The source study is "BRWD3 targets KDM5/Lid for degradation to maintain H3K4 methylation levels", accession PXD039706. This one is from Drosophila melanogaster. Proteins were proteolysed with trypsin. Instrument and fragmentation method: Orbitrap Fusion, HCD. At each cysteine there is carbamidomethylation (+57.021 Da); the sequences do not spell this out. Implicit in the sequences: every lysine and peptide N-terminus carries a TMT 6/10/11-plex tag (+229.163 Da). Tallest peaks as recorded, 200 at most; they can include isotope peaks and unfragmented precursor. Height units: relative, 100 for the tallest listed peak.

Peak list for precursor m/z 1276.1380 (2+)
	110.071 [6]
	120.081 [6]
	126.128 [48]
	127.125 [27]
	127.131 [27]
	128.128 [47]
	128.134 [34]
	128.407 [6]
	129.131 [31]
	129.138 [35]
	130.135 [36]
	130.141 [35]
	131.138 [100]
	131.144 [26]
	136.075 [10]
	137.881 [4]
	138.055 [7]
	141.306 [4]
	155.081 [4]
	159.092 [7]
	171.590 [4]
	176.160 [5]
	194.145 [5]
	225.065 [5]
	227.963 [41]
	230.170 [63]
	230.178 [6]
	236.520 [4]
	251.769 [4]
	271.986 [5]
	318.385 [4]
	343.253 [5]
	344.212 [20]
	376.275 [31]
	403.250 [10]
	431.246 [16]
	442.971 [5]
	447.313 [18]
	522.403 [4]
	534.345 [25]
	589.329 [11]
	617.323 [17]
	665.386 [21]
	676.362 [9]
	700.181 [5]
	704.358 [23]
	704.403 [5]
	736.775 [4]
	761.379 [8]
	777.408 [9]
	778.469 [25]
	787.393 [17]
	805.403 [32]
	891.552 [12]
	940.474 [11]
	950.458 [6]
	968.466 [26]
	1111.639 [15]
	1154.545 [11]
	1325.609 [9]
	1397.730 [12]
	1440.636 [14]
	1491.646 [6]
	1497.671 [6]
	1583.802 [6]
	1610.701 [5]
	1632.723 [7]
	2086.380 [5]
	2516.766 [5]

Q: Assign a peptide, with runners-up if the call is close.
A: NSWSTYWGNDGYILMSAK
Assignment confidence: very strong

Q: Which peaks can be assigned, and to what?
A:
376.275: y(1)
447.313: y(2)
534.345: y(3)
665.386: y(4)
778.469: y(5)
891.552: y(6)
1111.639: y(8)
1397.730: y(11)
1583.802: y(12)
344.212: b(1)
431.246: b(2)
617.323: b(3)
704.358: b(4)
805.403: b(5)
968.466: b(6)
1154.545: b(7)
1325.609: b(9)
1440.636: b(10)
1497.671: b(11)
787.393: b(5)-H2O
950.458: b(6)-H2O
403.250: a(2)
589.329: a(3)
676.362: a(4)
777.408: a(5)
940.474: a(6)
136.075: immonium Y
159.092: immonium W
230.170: cleaved tag
126.128: tag reporter
127.125: tag reporter
127.131: tag reporter
128.128: tag reporter
128.134: tag reporter
129.131: tag reporter
129.138: tag reporter
130.135: tag reporter
130.141: tag reporter
131.138: tag reporter
131.144: tag reporter

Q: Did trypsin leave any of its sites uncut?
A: Missed cleavages: none.

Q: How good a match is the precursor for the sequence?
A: Theory gives m/z 1276.1382; the error is then -0.2 ppm.